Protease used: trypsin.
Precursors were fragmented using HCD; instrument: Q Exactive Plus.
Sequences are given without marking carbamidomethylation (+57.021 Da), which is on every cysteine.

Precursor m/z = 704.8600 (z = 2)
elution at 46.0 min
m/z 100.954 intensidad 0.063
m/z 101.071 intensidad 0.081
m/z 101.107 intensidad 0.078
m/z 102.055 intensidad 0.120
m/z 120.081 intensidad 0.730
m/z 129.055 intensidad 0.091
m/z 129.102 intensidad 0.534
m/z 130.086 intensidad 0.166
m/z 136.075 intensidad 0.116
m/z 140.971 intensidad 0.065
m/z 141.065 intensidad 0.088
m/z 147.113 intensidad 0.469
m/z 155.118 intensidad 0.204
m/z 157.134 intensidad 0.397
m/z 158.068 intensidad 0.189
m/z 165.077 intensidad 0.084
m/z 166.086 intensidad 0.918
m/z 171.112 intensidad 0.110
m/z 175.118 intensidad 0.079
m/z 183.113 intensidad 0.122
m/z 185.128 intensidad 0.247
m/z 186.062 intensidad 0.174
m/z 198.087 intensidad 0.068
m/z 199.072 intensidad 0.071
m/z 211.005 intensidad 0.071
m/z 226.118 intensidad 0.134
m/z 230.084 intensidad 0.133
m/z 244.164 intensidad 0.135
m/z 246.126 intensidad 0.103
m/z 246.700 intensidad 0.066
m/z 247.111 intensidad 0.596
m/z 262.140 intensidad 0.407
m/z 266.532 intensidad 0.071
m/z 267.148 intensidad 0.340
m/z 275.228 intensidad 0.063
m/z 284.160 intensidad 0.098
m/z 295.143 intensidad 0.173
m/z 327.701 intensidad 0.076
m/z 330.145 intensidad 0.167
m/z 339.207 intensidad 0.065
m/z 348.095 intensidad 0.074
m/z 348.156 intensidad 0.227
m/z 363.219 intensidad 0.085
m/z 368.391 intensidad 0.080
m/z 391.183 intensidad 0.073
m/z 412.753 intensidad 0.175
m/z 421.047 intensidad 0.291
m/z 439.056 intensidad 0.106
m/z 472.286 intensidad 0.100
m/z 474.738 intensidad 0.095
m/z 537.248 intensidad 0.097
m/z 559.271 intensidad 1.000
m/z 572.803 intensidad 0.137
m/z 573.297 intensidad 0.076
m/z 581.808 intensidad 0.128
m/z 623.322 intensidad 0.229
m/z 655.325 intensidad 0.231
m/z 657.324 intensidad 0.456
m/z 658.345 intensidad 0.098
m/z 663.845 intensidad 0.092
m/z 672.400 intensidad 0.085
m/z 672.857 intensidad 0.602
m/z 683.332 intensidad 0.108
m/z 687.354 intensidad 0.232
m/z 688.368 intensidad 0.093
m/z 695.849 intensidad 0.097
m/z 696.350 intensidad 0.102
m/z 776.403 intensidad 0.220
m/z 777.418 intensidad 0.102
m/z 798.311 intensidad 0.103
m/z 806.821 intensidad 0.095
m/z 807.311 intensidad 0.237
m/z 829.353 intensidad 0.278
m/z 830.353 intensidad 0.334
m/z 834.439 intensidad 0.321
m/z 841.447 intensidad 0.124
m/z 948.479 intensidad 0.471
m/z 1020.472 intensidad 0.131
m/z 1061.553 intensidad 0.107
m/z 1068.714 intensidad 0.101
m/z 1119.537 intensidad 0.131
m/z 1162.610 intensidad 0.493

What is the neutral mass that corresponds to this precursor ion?
The value is 1407.705 Da, the product of (m/z − 1.00728) and 2.

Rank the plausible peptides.
VM[Oxidation]TLNFKPAEDK
Confidence in the match: high

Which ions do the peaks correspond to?
y5 559.271; immonium F 120.081; p-CH4SO++ 672.857; b2 247.111; y1-H2O 129.102; y10 1162.610; y8 948.479; y1 147.113; y2 262.140; y7 834.439; y11++ 655.325; b3 348.156; b3-H2O 330.145; y1-NH3 130.086; y10-H2O++ 572.803; y10++ 581.808; b2-CH4SO 183.113; immonium E 102.055; y9 1061.553; p-NH3++ 696.350; b3-CH4SO 284.160; p-H2O++ 695.849; y8++ 474.738; immonium K 101.107; y10-NH3++ 573.297; y3 391.183